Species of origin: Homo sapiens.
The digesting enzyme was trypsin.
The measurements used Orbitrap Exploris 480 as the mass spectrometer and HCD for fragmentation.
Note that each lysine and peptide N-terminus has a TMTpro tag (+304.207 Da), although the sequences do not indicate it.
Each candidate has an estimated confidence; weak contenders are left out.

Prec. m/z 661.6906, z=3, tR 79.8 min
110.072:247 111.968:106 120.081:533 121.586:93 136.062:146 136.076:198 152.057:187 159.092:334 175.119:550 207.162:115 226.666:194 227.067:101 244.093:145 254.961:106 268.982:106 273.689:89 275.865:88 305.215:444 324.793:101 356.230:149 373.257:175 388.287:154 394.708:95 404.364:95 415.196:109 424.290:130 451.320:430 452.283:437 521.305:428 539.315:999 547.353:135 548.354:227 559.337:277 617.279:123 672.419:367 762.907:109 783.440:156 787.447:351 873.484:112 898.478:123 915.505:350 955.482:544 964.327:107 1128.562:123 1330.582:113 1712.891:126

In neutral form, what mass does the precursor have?
The neutral mass is 1982.050 Da, from (m/z − 1.00728) × 3.

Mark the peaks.
175.119 is y1+ +R | 373.257 is y3+ +VV | 559.337 is y4+ +W | 672.419 is y5+ +I | 787.447 is y6+ +D | 915.505 is y7+ +Q | 452.283 is b1+ +F | 539.315 is b2+ +S | 783.440 is b4+ +PF | 955.482 is b6+ +GD | 356.230 is y3-NH3+ | 898.478 is y7-NH3+ | 521.305 is b2-H2O+ | 424.290 is a1+ | 244.093 is internal QD | 415.196 is internal DIW | 120.081 is F immonium | 159.092 is W immonium | 305.215 is cleaved tag

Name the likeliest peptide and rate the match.
FSPFGDIQDIWVVR
Assignment confidence: very strong, 99%

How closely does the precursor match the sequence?
m/z (calc) = 661.6935; error = -4.4 ppm.

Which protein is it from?
RNA-binding protein 45 (RBM45, Q8IUH3), residues 45 to 58.

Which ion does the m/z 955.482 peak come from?
m/z 955.482 is labelled b6+, which refers to the first 6 residues (FSPFGD), charge 1+.